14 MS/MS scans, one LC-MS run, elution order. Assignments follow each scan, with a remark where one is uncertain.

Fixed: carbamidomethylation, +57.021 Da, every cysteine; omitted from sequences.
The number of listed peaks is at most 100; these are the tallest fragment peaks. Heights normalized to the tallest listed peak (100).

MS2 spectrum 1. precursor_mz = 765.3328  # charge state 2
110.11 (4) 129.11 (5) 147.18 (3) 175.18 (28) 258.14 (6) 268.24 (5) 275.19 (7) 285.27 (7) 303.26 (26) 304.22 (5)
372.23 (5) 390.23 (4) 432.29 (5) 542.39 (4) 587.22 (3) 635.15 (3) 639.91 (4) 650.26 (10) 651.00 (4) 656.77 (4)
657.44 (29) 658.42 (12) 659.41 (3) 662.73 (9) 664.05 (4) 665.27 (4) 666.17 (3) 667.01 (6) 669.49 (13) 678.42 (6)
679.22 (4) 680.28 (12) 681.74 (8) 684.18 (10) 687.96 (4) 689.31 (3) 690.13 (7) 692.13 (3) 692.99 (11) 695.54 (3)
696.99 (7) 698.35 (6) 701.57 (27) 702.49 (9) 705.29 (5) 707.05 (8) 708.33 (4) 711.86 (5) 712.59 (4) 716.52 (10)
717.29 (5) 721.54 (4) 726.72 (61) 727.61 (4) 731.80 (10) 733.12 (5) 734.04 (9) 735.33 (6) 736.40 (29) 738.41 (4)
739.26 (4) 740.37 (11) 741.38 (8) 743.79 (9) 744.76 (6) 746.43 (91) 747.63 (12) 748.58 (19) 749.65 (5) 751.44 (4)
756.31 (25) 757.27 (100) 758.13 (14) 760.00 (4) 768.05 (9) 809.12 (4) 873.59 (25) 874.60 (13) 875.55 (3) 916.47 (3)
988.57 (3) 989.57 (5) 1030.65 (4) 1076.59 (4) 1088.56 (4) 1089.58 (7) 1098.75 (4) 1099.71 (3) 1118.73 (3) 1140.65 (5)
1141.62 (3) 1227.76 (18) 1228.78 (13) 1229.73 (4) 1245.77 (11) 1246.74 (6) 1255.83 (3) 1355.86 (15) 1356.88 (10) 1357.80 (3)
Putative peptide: no peptide assigned

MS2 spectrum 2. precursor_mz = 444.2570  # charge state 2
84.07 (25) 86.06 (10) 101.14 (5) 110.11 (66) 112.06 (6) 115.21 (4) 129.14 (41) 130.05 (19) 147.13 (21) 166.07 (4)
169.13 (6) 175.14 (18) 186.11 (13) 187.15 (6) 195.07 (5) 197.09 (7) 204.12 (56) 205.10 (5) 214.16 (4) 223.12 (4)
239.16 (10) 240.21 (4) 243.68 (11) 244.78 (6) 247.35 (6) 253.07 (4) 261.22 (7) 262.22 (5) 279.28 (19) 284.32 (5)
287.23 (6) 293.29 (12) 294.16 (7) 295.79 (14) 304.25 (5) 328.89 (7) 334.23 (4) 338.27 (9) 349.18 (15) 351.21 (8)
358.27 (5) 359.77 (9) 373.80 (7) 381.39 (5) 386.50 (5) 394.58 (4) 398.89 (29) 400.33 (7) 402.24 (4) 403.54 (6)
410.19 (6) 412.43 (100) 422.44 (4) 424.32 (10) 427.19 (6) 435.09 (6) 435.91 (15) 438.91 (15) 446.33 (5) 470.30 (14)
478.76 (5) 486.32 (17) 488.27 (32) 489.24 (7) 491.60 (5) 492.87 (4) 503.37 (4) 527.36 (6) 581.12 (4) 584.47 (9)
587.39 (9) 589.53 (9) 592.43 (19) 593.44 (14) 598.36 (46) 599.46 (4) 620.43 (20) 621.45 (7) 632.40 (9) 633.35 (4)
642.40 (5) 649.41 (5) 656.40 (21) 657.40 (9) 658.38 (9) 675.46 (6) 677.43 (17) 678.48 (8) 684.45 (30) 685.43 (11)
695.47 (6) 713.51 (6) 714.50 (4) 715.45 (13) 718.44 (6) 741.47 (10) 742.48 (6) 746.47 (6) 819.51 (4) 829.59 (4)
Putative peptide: KGRGSTPGK
Match confidence: 35%
Not ruled out: LREERGK, probability 20%
Another sequence also explains some of the peaks.
Fragment assignments for the leading candidate: 101.14 (a1) | 129.14 (y1-H2O) | 147.13 (y1) | 169.13 (b2-NH3) | 186.11 (b2) | 204.12 (y2) | 243.68 (b5²⁺) | 402.24 (y4) | 486.32 (b5) | 587.39 (b6) | 656.40 (a7) | 684.45 (b7) | 685.43 (b7+i) | 741.47 (b8)

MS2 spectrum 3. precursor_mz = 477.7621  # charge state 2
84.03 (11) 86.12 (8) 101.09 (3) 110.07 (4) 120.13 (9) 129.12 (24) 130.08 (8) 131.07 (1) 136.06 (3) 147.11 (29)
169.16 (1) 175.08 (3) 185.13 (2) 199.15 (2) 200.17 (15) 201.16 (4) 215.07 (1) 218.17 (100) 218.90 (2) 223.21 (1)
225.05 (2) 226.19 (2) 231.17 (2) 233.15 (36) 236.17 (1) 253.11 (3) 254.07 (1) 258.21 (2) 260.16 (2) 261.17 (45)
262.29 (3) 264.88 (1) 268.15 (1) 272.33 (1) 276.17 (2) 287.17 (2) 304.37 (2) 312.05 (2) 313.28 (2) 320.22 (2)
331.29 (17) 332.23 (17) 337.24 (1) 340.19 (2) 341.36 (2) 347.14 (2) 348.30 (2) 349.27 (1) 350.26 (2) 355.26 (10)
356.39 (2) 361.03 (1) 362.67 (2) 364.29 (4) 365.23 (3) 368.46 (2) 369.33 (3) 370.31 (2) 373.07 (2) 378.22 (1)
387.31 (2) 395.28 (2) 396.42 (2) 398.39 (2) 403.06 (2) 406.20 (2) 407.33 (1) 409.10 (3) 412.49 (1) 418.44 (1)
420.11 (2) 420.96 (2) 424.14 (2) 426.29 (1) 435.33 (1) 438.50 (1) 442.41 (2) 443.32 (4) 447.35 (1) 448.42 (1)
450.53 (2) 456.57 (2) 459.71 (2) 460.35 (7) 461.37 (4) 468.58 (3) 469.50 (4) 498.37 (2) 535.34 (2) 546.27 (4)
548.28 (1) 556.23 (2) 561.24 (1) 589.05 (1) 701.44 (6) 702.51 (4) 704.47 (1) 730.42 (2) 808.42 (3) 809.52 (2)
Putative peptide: no confident match

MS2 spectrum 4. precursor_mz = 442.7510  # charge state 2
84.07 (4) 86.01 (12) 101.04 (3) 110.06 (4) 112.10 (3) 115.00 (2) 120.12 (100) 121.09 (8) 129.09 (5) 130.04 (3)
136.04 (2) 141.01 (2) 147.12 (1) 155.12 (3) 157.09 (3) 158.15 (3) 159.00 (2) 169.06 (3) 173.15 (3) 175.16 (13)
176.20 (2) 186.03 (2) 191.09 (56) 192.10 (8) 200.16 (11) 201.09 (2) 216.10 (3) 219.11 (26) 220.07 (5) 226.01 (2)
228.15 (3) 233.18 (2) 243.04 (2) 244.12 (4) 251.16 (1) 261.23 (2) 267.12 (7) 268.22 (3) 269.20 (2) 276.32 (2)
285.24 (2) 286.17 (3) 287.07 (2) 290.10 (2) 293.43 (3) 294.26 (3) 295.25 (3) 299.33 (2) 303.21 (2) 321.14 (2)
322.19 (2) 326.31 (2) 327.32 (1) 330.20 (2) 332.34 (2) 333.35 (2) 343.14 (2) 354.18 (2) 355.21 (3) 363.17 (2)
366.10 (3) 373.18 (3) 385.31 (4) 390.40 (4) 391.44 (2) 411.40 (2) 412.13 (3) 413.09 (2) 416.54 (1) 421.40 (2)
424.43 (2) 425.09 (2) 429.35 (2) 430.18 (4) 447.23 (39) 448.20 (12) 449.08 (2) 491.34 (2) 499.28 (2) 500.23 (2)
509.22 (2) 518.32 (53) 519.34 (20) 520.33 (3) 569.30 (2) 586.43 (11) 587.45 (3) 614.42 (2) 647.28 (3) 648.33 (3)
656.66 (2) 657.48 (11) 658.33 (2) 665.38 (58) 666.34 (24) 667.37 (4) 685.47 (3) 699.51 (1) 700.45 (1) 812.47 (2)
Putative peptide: AGAALTPQR
Match confidence: 65%
Not ruled out: n/a
Fragment assignments: 86.01 (imm. L/I) | 101.04 (a2) | 129.09 (b2) | 175.16 (y1) | 200.16 (b3) | 285.24 (y2-H2O) | 286.17 (y2-NH3) | 303.21 (y2) | 685.47 (y6)

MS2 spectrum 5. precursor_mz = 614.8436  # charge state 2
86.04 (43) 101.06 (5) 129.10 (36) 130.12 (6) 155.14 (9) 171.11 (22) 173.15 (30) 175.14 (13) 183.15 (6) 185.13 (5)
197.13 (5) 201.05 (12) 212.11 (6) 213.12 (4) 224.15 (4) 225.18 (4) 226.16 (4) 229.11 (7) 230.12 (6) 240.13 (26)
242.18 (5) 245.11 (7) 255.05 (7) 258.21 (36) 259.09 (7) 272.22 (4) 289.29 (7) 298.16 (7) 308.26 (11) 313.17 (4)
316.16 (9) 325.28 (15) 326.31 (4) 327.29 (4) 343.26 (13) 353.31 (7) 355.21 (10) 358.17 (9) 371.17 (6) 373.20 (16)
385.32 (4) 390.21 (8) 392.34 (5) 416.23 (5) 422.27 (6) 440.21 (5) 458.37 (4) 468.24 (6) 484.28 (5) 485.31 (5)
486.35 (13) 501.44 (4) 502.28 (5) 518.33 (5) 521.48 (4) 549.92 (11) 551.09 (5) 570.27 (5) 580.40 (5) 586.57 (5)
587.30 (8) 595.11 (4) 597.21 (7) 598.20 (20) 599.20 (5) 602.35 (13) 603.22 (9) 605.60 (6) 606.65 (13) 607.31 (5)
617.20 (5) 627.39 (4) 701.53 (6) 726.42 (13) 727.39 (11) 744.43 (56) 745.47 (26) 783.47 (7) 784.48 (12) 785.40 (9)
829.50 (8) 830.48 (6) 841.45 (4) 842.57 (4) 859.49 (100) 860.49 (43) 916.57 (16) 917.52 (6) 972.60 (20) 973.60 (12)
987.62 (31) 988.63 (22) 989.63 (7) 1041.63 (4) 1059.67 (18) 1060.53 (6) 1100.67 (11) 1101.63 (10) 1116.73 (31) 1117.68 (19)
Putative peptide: KLASQVWGSPR
Match confidence: 90%
Not ruled out: n/a
Fragment assignments: 86.04 (imm. L/I) | 101.06 (a1) | 175.14 (y1) | 224.15 (b2-H2O) | 242.18 (b2) | 272.22 (y2) | 313.17 (b3) | 416.23 (y4) | 602.35 (y5) | 627.39 (b6) | 701.53 (y6) | 829.50 (y7) | 916.57 (y8) | 917.52 (y8+i) | 987.62 (y9) | 988.63 (y9+i) | 1100.67 (y10) | 1101.63 (y10+i)

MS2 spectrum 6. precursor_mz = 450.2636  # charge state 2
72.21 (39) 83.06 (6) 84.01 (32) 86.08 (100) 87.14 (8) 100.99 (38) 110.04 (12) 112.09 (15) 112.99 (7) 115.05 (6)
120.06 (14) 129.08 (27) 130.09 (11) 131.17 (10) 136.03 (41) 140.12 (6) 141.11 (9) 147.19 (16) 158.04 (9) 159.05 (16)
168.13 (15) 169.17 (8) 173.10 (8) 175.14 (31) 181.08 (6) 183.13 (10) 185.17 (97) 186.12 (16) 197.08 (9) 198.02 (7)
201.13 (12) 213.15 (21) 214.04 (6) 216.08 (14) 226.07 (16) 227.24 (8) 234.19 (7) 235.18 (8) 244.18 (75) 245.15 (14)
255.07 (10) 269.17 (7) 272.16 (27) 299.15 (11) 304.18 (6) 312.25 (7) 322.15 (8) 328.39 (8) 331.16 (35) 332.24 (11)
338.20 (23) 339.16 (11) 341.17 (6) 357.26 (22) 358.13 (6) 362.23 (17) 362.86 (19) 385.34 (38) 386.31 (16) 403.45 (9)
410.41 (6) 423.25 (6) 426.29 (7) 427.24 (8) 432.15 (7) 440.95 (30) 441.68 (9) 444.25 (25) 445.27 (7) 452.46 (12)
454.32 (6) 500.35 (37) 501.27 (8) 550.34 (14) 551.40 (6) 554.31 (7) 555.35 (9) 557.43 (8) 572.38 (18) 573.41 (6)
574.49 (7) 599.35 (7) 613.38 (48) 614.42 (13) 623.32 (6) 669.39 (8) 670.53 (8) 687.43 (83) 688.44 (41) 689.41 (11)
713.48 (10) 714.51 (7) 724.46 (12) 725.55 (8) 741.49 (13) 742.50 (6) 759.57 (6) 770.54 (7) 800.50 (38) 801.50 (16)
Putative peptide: VLDQLSPK
Match confidence: 99%
Not ruled out: n/a
Fragment assignments: 86.08 (imm. L/I) | 129.08 (y1-H2O) | 147.19 (y1) | 185.17 (a2) | 213.15 (b2) | 244.18 (y2) | 331.16 (y3) | 426.29 (y4-H2O) | 427.24 (y4-NH3) | 440.95 (p-H2O²⁺) | 444.25 (y4) | 445.27 (y4+i) | 554.31 (y5-H2O) | 555.35 (y5-NH3) | 572.38 (y5) | 573.41 (y5+i) | 669.39 (y6-H2O) | 687.43 (y6) | 688.44 (y6+i) | 800.50 (y7) | 801.50 (y7+i)

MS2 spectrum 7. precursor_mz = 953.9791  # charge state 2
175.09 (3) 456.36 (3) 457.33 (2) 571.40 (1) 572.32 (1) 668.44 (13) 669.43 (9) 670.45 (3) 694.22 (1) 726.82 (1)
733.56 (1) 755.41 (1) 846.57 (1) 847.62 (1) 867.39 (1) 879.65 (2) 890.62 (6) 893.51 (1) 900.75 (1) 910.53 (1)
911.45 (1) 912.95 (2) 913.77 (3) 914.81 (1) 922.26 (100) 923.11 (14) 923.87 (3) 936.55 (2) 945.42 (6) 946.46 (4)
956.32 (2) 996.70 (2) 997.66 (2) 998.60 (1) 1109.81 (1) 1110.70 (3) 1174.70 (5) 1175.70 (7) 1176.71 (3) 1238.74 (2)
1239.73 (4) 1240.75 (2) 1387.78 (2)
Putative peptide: no peptide assigned

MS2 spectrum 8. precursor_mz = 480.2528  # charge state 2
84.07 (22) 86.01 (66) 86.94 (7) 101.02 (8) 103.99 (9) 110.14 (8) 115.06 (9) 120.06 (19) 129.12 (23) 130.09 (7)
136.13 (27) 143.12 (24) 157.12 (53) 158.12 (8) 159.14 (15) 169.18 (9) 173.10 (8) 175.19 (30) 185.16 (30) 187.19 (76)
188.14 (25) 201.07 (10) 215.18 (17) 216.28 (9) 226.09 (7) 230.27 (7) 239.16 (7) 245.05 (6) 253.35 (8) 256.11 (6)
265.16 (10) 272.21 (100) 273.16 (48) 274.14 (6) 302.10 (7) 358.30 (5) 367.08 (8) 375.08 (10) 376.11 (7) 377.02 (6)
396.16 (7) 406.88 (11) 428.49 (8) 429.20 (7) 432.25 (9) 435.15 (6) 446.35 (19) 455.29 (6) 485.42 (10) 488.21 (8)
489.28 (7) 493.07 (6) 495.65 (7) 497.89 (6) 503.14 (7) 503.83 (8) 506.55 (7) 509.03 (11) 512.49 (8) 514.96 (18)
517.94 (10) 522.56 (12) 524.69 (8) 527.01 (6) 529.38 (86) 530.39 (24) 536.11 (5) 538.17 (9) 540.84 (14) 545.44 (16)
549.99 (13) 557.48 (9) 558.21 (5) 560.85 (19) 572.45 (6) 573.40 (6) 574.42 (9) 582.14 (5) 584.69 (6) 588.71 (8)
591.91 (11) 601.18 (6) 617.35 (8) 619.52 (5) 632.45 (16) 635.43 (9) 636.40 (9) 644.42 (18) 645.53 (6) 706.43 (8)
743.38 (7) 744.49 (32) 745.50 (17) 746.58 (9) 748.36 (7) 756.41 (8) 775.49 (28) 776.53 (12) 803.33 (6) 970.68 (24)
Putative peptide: ALMDPSLGR
Match confidence: 75%
Not ruled out: n/a
Fragment assignments: 86.01 (imm. L/I) | 103.99 (imm. M) | 157.12 (a2 or y1-H2O) | 175.19 (y1) | 185.16 (b2) | 215.18 (y2-NH3) | 432.25 (y4) | 529.38 (y5) | 530.39 (y5+i) | 644.42 (y6) | 645.53 (y6+i) | 775.49 (y7) | 776.53 (y7+i)

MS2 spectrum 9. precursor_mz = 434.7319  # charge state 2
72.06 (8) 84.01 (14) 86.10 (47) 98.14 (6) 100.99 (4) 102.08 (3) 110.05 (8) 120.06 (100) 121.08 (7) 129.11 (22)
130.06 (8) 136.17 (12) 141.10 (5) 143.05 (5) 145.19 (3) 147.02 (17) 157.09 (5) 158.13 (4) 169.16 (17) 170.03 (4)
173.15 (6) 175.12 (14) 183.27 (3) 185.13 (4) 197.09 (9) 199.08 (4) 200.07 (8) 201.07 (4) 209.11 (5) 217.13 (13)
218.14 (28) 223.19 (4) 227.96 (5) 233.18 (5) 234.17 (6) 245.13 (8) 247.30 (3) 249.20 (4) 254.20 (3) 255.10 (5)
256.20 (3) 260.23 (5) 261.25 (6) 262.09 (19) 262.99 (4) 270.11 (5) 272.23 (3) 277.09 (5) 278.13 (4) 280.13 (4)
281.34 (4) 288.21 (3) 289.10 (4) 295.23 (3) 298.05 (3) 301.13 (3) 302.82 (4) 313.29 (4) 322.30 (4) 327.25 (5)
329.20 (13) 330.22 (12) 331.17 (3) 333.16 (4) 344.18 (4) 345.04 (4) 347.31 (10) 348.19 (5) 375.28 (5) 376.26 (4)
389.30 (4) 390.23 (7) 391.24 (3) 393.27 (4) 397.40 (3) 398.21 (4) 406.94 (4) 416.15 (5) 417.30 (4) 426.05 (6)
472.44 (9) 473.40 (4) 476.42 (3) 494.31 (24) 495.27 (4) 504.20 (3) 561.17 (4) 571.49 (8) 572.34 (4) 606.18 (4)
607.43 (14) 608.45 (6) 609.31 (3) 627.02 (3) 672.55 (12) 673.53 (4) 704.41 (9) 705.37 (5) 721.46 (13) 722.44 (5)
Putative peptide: FNIFEAK
Match confidence: 95%
Not ruled out: n/a
Fragment assignments: 86.10 (imm. L/I) | 129.11 (y1-H2O) | 147.02 (y1) | 200.07 (y2-H2O) | 218.14 (y2) | 234.17 (a2) | 245.13 (b2-NH3) | 262.09 (b2) | 329.20 (y3-H2O) | 347.31 (y3 or a3) | 375.28 (b3) | 494.31 (y4) | 495.27 (y4+i) | 607.43 (y5) | 608.45 (y5+i) | 704.41 (b6-H2O or y6-NH3) | 721.46 (y6)

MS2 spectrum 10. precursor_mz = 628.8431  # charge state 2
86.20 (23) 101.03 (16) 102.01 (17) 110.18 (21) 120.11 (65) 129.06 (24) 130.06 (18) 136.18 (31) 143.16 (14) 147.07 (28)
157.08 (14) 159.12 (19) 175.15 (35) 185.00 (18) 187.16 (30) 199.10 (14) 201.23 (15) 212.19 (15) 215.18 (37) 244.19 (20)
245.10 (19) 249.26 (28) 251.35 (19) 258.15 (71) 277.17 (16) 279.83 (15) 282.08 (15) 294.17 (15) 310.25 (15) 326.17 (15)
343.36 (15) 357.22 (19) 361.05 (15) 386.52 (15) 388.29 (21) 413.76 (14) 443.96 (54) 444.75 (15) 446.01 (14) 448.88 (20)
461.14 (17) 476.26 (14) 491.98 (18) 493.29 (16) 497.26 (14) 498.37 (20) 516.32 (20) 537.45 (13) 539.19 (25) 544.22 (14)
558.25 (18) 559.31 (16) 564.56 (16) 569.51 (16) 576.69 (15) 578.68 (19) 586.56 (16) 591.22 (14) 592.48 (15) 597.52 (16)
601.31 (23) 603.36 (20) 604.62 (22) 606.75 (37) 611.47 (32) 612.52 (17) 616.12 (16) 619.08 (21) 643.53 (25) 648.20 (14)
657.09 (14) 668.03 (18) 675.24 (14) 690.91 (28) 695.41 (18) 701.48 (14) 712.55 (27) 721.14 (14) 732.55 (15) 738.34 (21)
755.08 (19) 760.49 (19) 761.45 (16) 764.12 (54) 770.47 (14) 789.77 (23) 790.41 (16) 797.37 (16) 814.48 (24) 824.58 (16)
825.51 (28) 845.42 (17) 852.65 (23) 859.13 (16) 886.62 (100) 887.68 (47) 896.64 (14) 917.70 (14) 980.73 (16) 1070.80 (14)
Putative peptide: SVALPCLGAGVGR
Match confidence: 65%
Not ruled out: n/a
Fragment assignments: 86.20 (imm. L/I) | 159.12 (a2) | 175.15 (y1) | 187.16 (b2) | 215.18 (y2-NH3) | 258.15 (b3) | 388.29 (y4) | 443.96 (y9²⁺) | 516.32 (y6) | 886.62 (y9) | 887.68 (y9+i)

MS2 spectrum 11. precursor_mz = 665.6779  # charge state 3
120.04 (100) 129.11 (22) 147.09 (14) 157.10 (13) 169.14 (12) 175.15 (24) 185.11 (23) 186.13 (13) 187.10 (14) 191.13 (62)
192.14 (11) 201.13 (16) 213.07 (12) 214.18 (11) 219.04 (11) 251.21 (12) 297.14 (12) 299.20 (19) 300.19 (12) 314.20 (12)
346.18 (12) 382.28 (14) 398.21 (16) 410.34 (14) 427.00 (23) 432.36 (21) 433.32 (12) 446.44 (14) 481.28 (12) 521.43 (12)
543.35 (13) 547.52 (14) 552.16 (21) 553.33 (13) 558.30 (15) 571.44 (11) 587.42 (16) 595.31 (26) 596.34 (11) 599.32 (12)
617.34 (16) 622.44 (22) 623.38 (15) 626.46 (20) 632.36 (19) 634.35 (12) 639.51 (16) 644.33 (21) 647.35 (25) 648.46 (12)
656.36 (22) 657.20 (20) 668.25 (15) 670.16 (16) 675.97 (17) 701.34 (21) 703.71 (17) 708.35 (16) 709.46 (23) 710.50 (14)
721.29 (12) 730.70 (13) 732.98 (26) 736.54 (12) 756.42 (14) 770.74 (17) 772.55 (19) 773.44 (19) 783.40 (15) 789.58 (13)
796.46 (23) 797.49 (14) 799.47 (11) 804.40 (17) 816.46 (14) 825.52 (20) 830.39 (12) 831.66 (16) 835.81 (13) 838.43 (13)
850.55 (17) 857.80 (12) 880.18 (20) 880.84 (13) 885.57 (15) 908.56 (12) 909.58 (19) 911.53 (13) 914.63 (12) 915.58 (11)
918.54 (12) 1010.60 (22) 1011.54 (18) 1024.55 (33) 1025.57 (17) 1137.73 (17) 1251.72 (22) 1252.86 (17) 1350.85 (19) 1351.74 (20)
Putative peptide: not identified

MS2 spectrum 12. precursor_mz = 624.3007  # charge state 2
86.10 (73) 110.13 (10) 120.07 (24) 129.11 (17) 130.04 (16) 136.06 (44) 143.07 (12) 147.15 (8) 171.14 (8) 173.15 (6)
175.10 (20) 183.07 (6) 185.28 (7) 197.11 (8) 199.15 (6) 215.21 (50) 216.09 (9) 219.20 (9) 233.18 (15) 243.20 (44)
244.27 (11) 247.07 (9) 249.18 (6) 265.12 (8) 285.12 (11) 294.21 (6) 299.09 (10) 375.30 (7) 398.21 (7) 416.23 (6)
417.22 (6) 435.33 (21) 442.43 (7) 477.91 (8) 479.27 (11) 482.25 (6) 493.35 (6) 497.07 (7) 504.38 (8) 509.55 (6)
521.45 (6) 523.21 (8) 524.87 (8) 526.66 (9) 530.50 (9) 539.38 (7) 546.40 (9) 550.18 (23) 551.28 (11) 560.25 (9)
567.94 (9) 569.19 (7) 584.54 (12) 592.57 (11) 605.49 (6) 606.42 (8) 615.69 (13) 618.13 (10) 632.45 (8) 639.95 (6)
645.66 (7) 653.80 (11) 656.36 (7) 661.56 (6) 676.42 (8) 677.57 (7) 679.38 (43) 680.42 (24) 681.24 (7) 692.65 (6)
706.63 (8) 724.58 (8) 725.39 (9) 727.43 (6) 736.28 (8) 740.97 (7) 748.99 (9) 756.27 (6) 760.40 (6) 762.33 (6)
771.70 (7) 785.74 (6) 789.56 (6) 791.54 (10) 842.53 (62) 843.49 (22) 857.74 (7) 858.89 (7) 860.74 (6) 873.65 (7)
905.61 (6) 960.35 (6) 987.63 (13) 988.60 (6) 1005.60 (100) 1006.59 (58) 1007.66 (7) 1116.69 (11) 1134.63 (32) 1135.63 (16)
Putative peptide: IEYYEDFLR
Match confidence: 99%
Not ruled out: n/a
Fragment assignments: 120.07 (imm. F) | 136.06 (imm. Y) | 175.10 (y1) | 215.21 (a2) | 243.20 (b2) | 417.22 (y3-H2O) | 435.33 (y3) | 550.18 (y4) | 567.94 (y8²⁺) | 569.19 (b4) | 615.69 (p-H2O²⁺) | 679.38 (y5) | 842.53 (y6) | 843.49 (y6+i) | 960.35 (b7) | 1005.60 (y7) | 1006.59 (y7+i) | 1134.63 (y8) | 1135.63 (y8+i)

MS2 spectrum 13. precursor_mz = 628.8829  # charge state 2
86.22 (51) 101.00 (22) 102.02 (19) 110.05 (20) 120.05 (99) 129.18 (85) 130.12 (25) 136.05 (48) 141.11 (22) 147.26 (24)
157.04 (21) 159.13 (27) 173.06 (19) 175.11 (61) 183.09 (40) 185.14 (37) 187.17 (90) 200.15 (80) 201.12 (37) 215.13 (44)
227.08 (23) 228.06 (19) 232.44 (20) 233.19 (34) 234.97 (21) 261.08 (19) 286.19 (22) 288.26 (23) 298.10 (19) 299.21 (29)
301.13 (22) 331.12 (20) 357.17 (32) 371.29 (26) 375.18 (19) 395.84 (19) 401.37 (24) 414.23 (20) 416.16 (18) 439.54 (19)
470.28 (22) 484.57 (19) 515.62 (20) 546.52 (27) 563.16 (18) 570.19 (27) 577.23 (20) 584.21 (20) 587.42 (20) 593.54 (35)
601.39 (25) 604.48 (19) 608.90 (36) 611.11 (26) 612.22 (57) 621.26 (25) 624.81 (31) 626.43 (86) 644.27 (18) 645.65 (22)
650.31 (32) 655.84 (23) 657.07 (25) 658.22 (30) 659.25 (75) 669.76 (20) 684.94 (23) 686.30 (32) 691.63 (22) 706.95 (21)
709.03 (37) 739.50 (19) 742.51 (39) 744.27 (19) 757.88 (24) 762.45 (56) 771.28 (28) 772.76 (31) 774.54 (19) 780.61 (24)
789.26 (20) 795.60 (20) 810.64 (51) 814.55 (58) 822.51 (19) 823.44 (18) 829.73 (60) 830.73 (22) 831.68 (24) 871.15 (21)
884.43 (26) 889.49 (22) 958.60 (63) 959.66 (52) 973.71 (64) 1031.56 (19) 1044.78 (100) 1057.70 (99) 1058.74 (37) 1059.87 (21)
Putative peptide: AKVESLLDLLR
Match confidence: 99%
Not ruled out: n/a
Fragment assignments: 86.22 (imm. L/I) | 175.11 (y1) | 200.15 (b2) | 288.26 (y2) | 299.21 (b3) | 401.37 (y3) | 593.54 (y10²⁺) | 742.51 (y6) | 829.73 (y7) | 830.73 (y7+i) | 958.60 (y8) | 1057.70 (y9) | 1058.74 (y9+i)

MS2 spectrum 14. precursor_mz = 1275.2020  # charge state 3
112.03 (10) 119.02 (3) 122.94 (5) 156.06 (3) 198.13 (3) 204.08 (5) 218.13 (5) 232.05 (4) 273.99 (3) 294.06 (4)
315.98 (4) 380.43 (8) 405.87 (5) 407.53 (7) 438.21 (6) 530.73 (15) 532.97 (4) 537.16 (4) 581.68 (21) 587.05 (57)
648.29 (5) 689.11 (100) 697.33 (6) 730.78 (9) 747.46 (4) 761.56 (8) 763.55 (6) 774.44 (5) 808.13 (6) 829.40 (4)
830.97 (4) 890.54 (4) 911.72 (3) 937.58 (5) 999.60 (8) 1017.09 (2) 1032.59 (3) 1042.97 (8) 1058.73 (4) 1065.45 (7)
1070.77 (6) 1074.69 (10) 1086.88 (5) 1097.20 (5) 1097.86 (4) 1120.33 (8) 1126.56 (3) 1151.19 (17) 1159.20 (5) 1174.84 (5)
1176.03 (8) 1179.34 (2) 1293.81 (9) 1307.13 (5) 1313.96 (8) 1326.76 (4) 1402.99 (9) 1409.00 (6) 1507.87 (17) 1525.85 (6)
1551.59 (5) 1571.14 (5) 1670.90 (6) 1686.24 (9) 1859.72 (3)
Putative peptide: no peptide assigned

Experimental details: The sample derives from Toxoplasma gondii. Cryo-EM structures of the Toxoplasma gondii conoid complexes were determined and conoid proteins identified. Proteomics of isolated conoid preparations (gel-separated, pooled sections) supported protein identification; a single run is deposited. Isolated conoid preparation run on 12% Bis-Tris SDS-PAGE, lanes cut into three sections and pooled, in-gel trypsin digestion; 2 h gradient on C18 CSH nanocolumn, Orbitrap Eclipse OT-IT-HCD. The enzyme used for digestion was trypsin. What were the spectra measured on? Orbitrap Eclipse. MS2 resolution: low (0.5 m/z tolerance).